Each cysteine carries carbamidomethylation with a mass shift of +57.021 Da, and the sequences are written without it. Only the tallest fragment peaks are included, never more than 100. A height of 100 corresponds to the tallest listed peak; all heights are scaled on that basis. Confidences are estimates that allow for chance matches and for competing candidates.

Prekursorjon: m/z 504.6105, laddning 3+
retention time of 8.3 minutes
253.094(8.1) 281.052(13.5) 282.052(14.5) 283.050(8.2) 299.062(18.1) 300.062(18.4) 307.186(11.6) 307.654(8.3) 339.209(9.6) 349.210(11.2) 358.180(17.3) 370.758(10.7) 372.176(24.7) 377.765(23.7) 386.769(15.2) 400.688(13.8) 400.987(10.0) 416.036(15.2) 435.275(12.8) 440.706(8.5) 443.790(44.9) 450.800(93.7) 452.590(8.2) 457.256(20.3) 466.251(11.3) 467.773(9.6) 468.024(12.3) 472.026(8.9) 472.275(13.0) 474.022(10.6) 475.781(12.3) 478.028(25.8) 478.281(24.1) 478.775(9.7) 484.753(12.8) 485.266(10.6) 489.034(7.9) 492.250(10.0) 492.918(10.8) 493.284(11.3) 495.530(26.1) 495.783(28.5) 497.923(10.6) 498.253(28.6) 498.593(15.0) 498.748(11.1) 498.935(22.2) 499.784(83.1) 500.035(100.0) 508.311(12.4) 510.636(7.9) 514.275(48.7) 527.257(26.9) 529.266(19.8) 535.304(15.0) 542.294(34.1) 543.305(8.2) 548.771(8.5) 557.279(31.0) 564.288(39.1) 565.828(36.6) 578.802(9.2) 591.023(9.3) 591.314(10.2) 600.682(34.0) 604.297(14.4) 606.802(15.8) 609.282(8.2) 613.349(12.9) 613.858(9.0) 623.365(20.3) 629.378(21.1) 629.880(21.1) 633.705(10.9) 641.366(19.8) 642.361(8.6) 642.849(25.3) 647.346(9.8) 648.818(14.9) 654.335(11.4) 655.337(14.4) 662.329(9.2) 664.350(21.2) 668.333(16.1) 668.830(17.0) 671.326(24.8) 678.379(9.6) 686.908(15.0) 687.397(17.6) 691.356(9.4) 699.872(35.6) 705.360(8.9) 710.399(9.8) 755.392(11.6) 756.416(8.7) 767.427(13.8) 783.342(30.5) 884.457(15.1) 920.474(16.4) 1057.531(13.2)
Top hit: LNKVHGAQESVTTK
Probability correct: 0.90
PTMs: none | Formula: C64H110N20O22 | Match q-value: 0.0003 | Protein's organism: Myxococcus xanthus | Precursor neutral mass: 1510.810 Da | Specificity: one end was not made by the enzyme | Order not fixed by the main ion series: G6-Q8, S10-V11, T12-K14
Fragment ions: 339.209 = b3-NH3; 349.210 = y3; 498.935 = parent-NH3^3; 529.266 = y10^2; 535.304 = y5; 578.802 = y11^2; 642.849 = y12^2; 664.350 = y6; 691.356 = y13-NH3^2; 699.872 = y13^2; 756.416 = parent^2; 920.474 = y9; 1057.531 = y10

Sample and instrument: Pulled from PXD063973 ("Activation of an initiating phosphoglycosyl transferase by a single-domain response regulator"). Derived from Myxococcus xanthus DK 1622. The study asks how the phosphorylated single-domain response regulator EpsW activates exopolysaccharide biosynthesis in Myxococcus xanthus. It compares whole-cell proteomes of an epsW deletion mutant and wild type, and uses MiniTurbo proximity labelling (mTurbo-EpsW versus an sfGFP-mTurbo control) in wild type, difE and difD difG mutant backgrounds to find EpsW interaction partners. Experimental condition: strain: DK1622 background; material: cells. For digestion, trypsin was used. Instrument: Orbitrap Exploris 480; fragmentation: HCD.